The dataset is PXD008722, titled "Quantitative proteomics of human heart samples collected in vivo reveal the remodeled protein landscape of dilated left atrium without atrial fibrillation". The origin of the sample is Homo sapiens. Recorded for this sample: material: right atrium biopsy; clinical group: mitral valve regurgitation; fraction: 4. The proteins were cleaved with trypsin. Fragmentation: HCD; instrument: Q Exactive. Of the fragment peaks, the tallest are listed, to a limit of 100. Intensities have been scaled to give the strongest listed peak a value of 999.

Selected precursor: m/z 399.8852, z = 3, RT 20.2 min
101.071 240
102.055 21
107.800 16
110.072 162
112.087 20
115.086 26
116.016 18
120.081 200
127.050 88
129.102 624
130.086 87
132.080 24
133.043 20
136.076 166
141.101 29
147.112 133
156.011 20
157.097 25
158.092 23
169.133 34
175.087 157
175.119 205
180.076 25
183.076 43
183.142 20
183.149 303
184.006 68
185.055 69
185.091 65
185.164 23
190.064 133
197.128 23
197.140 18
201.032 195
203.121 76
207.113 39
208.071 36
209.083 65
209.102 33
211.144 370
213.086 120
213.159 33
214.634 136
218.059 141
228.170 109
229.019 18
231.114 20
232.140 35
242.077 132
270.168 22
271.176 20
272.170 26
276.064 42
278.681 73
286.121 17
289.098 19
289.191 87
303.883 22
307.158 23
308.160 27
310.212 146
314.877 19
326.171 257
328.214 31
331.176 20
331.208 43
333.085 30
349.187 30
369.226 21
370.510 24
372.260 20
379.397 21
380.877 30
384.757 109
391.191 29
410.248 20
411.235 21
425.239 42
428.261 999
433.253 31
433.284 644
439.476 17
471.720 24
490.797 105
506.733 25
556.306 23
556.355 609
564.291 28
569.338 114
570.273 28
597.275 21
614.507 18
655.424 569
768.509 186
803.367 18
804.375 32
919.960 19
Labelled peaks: 428.26 -> y4; 433.28 -> y8^2; 129.10 -> internal-VG-CO; 556.36 -> y5; 655.42 -> y6; 211.14 -> internal-PL; 183.15 -> internal-PL-CO; 326.17 -> internal-DPL; 175.12 -> y1; 768.51 -> y7; 310.21 -> internal-PLV; 218.06 -> b2; 214.63 -> y4^2; 190.06 -> a2; 213.09 -> internal-DP; 384.76 -> y7^2; 228.17 -> internal-VK; 490.80 -> y9^2; 289.19 -> y8^3; 278.68 -> y5^2; 185.09 -> internal-DP-CO; 331.21 -> y3; 425.24 -> internal-DPLV; 276.06 -> internal-C[+57.0215]D; 232.14 -> y2; 169.13 -> internal-PV-CO; 213.16 -> internal-LV; 328.21 -> y6^2; 333.09 -> b3; 380.88 -> y10^3; 157.10 -> internal-VG; 197.13 -> internal-PV; 158.09 -> y1-NH3; 185.16 -> internal-LV-CO; 270.17 -> y5-NH3^2; 411.24 -> y4-NH3; 410.25 -> y4-H2O; 112.09 -> R-NH3 immonium; 133.04 -> C(cam) immonium
ID: GC[+57.0215]DPLVKPVGR
P(correct): 0.99
Formula: C51H88N16O15S; Theoretical neutral mass: 1196.6336 Da; Backbone bonds with an ion: 10 of 10; Protein: ADAMTS-like protein 2 (ADAMTSL2, Q86TH1); Position in protein: 889-899; Neutral mass: 1196.634 Da